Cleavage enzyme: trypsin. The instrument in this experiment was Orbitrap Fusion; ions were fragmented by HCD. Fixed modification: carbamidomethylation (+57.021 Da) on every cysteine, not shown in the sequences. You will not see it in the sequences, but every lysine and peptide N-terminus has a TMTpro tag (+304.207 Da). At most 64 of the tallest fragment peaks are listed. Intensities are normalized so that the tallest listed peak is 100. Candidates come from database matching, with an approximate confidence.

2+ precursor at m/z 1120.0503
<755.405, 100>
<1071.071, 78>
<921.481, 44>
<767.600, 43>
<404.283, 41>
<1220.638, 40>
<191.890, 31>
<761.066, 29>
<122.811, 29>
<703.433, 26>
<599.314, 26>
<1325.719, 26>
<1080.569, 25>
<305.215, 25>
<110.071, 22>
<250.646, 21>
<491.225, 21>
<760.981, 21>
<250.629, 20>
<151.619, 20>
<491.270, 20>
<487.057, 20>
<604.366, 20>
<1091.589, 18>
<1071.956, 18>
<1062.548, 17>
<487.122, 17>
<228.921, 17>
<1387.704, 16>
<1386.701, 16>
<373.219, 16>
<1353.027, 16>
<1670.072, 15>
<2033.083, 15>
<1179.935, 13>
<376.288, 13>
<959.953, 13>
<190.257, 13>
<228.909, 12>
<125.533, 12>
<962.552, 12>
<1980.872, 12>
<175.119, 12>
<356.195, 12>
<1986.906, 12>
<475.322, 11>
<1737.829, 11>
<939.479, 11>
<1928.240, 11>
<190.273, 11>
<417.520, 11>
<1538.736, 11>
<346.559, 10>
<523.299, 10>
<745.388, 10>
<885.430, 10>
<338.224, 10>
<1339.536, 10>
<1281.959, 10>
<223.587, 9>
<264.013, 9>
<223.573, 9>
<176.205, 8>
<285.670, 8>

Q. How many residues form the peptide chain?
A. Peptide length = 18 residues.

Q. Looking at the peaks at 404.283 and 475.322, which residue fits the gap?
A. The observed gap, 71.039, agrees with the residue mass of alanine (A), 71.037.

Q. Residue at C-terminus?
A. Arginine, written R.

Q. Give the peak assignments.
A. 175.119 is y1, 373.219 is y3, 755.405 is y7, 404.283 is b1, 475.322 is b2, 604.366 is b3, 703.433 is b4, 962.552 is b7, 1091.589 is b8, 1220.638 is b9, 356.195 is y3-NH3, 921.481 is y9-H3PO4, 1737.829 is y17-H3PO4, 1386.701 is b11-H3PO4, 376.288 is a1, 1071.071 is precursor-H3PO4 2+, 305.215 is whole tag, 1387.704 is b11-H3PO4 iso1

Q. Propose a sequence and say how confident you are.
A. VAEVSTAEEPS[Phospho]PPSTPTR
Confidence: 0.99
Not ruled out: -